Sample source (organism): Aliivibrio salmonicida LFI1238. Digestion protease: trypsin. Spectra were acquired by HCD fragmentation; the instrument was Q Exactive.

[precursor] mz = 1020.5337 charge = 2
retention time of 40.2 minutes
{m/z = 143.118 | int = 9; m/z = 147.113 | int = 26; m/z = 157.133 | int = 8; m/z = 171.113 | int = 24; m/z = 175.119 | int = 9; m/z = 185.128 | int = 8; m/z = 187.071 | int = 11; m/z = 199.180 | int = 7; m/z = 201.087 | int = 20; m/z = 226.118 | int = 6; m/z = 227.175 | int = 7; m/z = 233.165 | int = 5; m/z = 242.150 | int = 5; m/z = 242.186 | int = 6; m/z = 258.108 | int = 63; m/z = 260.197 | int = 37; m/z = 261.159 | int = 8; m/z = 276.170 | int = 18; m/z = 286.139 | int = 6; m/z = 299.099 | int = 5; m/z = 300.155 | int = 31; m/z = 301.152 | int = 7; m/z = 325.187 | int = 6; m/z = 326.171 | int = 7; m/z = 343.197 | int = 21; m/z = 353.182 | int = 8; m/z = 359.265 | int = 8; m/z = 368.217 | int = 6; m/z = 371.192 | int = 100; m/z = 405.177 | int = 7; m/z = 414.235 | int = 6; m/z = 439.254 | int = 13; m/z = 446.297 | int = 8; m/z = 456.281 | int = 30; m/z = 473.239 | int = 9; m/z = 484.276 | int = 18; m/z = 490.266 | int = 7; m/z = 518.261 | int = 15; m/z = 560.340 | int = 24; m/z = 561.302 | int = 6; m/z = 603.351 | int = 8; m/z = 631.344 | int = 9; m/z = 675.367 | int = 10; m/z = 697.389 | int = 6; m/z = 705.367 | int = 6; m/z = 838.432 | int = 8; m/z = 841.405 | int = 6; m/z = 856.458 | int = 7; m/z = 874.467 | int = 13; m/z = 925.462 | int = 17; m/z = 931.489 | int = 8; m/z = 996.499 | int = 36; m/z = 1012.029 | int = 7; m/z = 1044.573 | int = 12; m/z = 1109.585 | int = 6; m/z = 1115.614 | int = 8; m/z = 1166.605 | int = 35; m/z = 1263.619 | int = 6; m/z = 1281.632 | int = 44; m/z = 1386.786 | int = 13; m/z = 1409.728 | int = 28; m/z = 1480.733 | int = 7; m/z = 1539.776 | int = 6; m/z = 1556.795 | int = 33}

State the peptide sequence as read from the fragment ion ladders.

Precursor record: m/z 1020.5337 | charge 2+ | neutral mass 2039.053 Da.

y ladder, starting at 19.018 for water plus a proton, read from the C-terminus:
y1 147.113: +128.095 = K
y2 260.197: +113.084 = L/I
y3 359.265: +99.068 = V
y4 446.297: +87.032 = S
y5 560.340: +114.043 = N
y6 675.367: +115.027 = D
y7 838.432: +163.065 = Y
y8 925.462: +87.030 = S
y9 996.499: +71.037 = A
y10 1109.585: +113.086 = L/I
y11 1166.605: +57.020 = G
y12 1281.632: +115.027 = D
y13 1409.728: +128.096 = K
y14 1556.795: +147.067 = F
MH+ minus the last y ion: 483.27 = residues not identified by this step

b series, read from the N-terminus, beginning at a proton (1.007):
b2 171.113: +170.106 = perhaps A + V, or G + L/I (order unknown)
b3 300.155: +129.042 = E
b4 371.192: +71.037 = A
b5 484.276: +113.084 = L/I
b6 631.344: +147.068 = F
b8 874.467: +243.123 = perhaps D + K, or R + S (order unknown)
b9 931.489: +57.022 = G
b10 1044.573: +113.084 = L/I
b11 1115.614: +71.041 = A
b 1480.733: +365.119 = residues not identified by this step

Result: [gap 170.106]EALFKDGLASYDNSVLK, incomplete where a mass is shown. Each L may be isoleucine.

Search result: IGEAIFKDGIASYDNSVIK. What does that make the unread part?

- IG: calculated 170.106, observed 170.106
Whole peptide: calculated 2039.058 Da, measured 2039.053.

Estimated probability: 99%
Explained peaks:
143.118,a2
147.113,y1
157.133,AI-CO internal
171.113,b2
185.128,AI internal
187.071,GE internal
201.087,EA internal
233.165,IF-CO internal
242.150,GIA internal
242.186,y2-H2O
258.108,GEA internal
260.197,y2
261.159,IF internal
276.170,FK internal
286.139,DGI internal
300.155,b3
301.152,KDG internal
343.197,a4
353.182,b4-H2O
359.265,y3
371.192,b4
414.235,KDGI internal
446.297,y4
456.281,a5
484.276,b5
560.340,y5
603.351,a6
631.344,b6
675.367,y6
705.367,y13 2+
838.432,y7
841.405,b16 2+
856.458,b8-H2O
874.467,b8
925.462,y8
931.489,b9
996.499,y9
1012.029,precursor-NH3 2+
1044.573,b10
1109.585,y10
1115.614,b11
1166.605,y11
1263.619,y12-H2O
1281.632,y12
1409.728,y13
1480.733,b14
1539.776,y14-NH3
1556.795,y14